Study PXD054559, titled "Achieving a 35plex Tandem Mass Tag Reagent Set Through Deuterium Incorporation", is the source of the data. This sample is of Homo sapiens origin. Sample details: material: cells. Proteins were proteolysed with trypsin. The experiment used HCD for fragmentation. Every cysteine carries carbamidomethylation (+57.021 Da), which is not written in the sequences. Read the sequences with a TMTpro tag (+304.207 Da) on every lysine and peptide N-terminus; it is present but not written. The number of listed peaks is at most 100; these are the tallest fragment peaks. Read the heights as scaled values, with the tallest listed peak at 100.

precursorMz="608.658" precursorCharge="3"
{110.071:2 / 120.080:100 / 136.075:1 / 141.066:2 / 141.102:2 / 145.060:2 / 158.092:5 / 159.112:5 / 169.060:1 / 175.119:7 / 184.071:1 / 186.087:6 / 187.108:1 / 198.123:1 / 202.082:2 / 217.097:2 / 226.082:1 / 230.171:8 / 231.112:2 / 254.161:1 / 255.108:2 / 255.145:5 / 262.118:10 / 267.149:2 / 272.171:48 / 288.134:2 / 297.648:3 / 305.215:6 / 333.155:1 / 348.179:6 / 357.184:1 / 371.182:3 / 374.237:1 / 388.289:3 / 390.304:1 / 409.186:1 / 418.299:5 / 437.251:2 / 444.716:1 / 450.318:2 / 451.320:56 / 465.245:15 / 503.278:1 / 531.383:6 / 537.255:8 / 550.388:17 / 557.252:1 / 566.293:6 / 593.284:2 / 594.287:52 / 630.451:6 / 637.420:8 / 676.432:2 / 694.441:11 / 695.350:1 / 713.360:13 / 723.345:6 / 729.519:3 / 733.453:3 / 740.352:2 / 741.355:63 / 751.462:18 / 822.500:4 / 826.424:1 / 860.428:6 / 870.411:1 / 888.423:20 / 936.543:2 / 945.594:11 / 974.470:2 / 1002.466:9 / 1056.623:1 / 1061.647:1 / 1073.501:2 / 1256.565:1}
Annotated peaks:
| m/z | ion |
|---|---|
| 120.08 | imm. F |
| 145.06 | internal-GS |
| 158.09 | internal-NA-CO |
| 159.11 | internal-SV-CO |
| 184.07 | internal-GGS-H2O |
| 186.09 | internal-NA |
| 187.11 | internal-SV |
| 202.08 | internal-GGS |
| 262.12 | internal-FN |
| 305.22 | cleaved tag |
| 333.16 | internal-FNA |
| 409.19 | internal-FFN |
| 437.25 | a1 |
| 451.32 | y1 |
| 465.25 | b1 |
| 550.39 | y2 |
| 566.29 | a2 |
| 594.29 | b2 |
| 637.42 | y3 |
| 676.43 | y4-H2O |
| 694.44 | y4 |
| 713.36 | a3 |
| 723.35 | b3-H2O |
| 733.45 | y5-H2O |
| 741.36 | b3 |
| 751.46 | y5 |
| 822.50 | y6 |
| 860.43 | a4 |
| 870.41 | b4-H2O |
| 888.42 | b4 |
| 936.54 | y7 |
| 974.47 | a5 |
| 1002.47 | b5 |
| 1073.50 | b6 |
| 1256.57 | b9-H2O |
First choice: CEFFNAGGSVK
Estimated confidence: secure
Modified residues: only the fixed ones; Chemical formula: C69[13C]14H128N16[15N]4O23S; Theoretical neutral mass: 1822.9533 Da; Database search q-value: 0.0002; Protein match: Cystathionine beta-synthase (CBS, P35520); Residues whose order the peaks leave open: none